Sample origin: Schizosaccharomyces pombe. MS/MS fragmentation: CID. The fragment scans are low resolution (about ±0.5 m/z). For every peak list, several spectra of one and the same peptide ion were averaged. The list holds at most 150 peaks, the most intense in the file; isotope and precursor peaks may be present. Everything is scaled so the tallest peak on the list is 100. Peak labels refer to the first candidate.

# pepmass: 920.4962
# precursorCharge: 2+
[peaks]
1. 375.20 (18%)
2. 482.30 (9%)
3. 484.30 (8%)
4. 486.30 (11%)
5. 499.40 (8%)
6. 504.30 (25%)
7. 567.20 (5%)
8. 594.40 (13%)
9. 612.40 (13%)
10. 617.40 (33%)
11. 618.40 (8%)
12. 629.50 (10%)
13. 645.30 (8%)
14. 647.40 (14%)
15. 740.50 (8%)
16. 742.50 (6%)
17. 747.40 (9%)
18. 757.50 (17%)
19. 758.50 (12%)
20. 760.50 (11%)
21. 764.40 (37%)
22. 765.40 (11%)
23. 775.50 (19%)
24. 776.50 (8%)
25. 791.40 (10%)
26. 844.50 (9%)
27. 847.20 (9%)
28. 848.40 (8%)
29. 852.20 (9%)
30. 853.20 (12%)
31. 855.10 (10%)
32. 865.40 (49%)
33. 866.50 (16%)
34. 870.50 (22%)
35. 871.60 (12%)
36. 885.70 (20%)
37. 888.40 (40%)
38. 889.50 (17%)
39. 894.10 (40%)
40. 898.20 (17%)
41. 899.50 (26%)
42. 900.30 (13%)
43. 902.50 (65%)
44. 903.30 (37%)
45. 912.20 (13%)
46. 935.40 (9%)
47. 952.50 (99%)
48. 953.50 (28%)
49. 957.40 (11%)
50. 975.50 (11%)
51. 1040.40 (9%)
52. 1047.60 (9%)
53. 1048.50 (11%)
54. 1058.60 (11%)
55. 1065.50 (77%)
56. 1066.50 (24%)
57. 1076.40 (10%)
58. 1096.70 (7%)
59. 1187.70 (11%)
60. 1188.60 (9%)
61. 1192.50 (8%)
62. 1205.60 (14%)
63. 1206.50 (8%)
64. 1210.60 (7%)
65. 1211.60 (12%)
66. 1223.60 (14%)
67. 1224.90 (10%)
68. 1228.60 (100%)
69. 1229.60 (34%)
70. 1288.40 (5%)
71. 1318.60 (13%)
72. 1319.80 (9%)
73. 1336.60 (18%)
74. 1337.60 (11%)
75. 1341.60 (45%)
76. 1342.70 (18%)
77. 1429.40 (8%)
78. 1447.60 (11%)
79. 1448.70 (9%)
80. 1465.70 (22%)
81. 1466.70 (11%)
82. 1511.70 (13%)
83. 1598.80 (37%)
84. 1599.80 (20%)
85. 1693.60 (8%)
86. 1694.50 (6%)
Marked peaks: y3 +NNK 375.20 | y4 +E 504.30 | y5 +L 617.40 | y6 +F 764.40 | y7 +T 865.40 | y8 +S 952.50 | y9 +L 1065.50 | y10 +Y 1228.60 | y11 +L 1341.60 | y13 +GL 1511.70 | y14 +S 1598.80 | b5 499.40 | b6 +L 612.40 | b7 +Y 775.50 | b8 +L 888.40 | b9 +S 975.50 | b10 +T 1076.40 | b11 +F 1223.60 | b12 +L 1336.60 | b13 +E 1465.70 | y4-H2O 486.30 | y8-NH3 935.40 | y9-H2O 1047.60 | y10-H2O 1210.60 | y10-NH3 1211.60 | b5-NH3 482.30 | b6-H2O 594.40 | b7-H2O 757.50 | b8-H2O 870.50 | b9-H2O 957.40 | b10-H2O 1058.60 | b11-H2O 1205.60 | b12-H2O 1318.60 | y9-NH3 or a10 1048.50 | y5 isotope 618.40 | y6 isotope 765.40 | b7 isotope 776.50 | y7 isotope 866.50 | b8-H2O isotope 871.60 | b8 isotope 889.50 | y8 isotope 953.50 | y9 isotope 1066.50 | b11-H2O isotope 1206.50 | y10 isotope 1229.60 | b12 isotope 1337.60 | y11 isotope 1342.70 | b13 isotope 1466.70 | y14 isotope 1599.80
Shortlist:
1. IQSGLLYLSTFLENNK - 0.99
Modified residues: none; Theoretical neutral mass: 1838.9778 Da; Source protein: Probable nucleoporin C890.06 (SPAC890.06, Q9URX8); Residues: 673-688; Protein's organism: Schizosaccharomyces pombe; Residues the ladder does not order: I1-Q2, G4-L5, N14-K16